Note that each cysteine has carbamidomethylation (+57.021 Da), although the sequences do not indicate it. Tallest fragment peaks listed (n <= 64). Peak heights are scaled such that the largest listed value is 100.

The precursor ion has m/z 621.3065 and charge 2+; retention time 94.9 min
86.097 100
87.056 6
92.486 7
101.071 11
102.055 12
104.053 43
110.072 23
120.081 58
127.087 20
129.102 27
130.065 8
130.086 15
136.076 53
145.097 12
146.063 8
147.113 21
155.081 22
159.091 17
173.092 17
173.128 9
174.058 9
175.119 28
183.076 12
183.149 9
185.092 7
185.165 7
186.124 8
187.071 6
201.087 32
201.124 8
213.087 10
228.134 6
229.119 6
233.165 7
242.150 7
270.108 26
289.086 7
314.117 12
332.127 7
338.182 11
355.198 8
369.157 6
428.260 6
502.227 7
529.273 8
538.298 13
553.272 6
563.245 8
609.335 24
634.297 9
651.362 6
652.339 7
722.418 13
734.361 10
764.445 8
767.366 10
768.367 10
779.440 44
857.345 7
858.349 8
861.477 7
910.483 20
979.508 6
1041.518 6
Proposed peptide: EAMMGLASIYR
Confidence in the match: 99%
PTMs: none | Molecular formula: C53H88N14O16S2 | Calculated monoisotopic mass: 1240.5944 Da | Error: +3.2 ppm | Matched intensity: 48% | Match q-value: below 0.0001 | Protein match: PDS5 cohesin associated factor B (pds5b, A0A8C4FCS7) | Protein positions: 407-417 | Neutral mass: 1240.598 Da
Annotated peaks: 86.10 is imm. L/I, 102.06 is a1, 104.05 is imm. M, 136.08 is imm. Y, 173.09 is a2, 173.13 is SI-CO internal, 175.12 is y1, 183.08 is b2-H2O, 201.09 is b2, 201.12 is SI internal, 242.15 is GLA internal, 314.12 is b3-H2O, 332.13 is b3, 338.18 is y2, 538.30 is y4, 609.34 is y5, 722.42 is y6, 779.44 is y7, 910.48 is y8, 1041.52 is y9

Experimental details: Species of origin: Dicentrarchus labrax. Conditions of this sample: material: liver; time: 85 days of feeding. For digestion, trypsin was used. Spectrometer: Q Exactive.